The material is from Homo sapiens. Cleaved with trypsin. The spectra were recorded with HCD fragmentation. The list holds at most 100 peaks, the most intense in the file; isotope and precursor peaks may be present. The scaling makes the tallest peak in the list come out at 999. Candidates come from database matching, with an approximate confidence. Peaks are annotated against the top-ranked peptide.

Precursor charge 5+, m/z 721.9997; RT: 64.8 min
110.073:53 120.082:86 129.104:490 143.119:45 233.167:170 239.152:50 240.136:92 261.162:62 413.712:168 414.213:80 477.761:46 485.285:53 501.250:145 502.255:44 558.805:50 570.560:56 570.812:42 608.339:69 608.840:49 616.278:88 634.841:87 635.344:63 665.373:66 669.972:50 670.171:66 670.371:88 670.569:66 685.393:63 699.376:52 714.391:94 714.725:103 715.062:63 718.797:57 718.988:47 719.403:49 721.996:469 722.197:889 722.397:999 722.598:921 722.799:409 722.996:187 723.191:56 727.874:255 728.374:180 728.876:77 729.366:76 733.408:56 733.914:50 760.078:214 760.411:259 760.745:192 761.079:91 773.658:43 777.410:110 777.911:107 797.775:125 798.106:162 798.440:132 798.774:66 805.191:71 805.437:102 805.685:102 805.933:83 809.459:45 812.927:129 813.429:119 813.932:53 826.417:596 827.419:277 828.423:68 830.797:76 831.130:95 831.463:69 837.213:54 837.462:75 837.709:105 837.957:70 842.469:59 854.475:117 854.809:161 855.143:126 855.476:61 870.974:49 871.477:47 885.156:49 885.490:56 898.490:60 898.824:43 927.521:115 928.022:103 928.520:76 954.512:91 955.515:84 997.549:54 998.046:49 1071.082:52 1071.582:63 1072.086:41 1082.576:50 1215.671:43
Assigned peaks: 501.250 y3+ +YYR, 616.278 y4+ +D, 729.366 y5+ +L, 826.417 y6+ +P, 413.712 y6++, 954.512 y7+ +K, 477.761 y7++, 1082.576 y8+ +Q, 634.841 y10++ +SV, 727.874 y12++ +GE, 777.410 y13++ +V, 812.927 y14++ +A, 997.549 y18++, 665.373 y18+++, 1071.082 y19++ +F, 714.391 y19+++, 760.078 y20+++ +H, 797.775 y21+++ +I, 830.797 y22+++ +V, 854.475 y23+++ +A, 669.972 y29^5, 261.162 b2+ +LF, 558.805 b9++, 1215.671 b10+ +V, 608.339 b10++, 733.408 b12++ +IH, 842.469 b14++ +FA, 870.974 b15++ +G, 927.521 b16++ +L, 233.167 a2+, 721.996 precursor^5, 110.073 imm(H), 120.082 imm(F), 414.213 y6++ isotope, 502.255 y3+ isotope, 608.840 b10++ isotope, 635.344 y10++ isotope, 670.171 y29^5 isotope, 670.371 y29^5 2nd isotope, 670.569 y29^5 3rd isotope, 714.725 y19+++ isotope, 715.062 y19+++ 2nd isotope, 722.197 precursor^5 isotope, 722.397 precursor^5 2nd isotope, 722.598 precursor^5 3rd isotope, 728.374 y12++ isotope, 728.876 y12++ 2nd isotope, 733.914 b12++ isotope, 760.411 y20+++ isotope, 760.745 y20+++ 2nd isotope, 761.079 y20+++ 3rd isotope, 777.911 y13++ isotope, 798.106 y21+++ isotope, 798.440 y21+++ 2nd isotope, 798.774 y21+++ 3rd isotope, 813.429 y14++ isotope, 813.932 y14++ 2nd isotope, 827.419 y6+ isotope, 828.423 y6+ 2nd isotope, 831.130 y22+++ isotope, 831.463 y22+++ 2nd isotope, 854.809 y23+++ isotope, 855.143 y23+++ 2nd isotope, 855.476 y23+++ 3rd isotope, 871.477 b15++ isotope, 928.022 b16++ isotope, 928.520 b16++ 2nd isotope, 955.515 y7+ isotope, 998.046 y18++ isotope, 1071.582 y19++ isotope, 1072.086 y19++ 2nd isotope
Peptide: LFKKYSFMAVIHFAGLKAVGESVQKPLDYYR
Posterior probability: 0.99
PTMs: none | Molecular formula: C172H261N41O42S | Precursor mass error: +9.8 ppm | Explained intensity: 79% | Bond coverage: 20 of 30 | Protein: UDP-glucose 4-epimerase (GALE, Q14376) | Organism: Homo sapiens | Order taken from the database: L1-F2, K3-M8, G20-E21, S22-V23, Y29-R31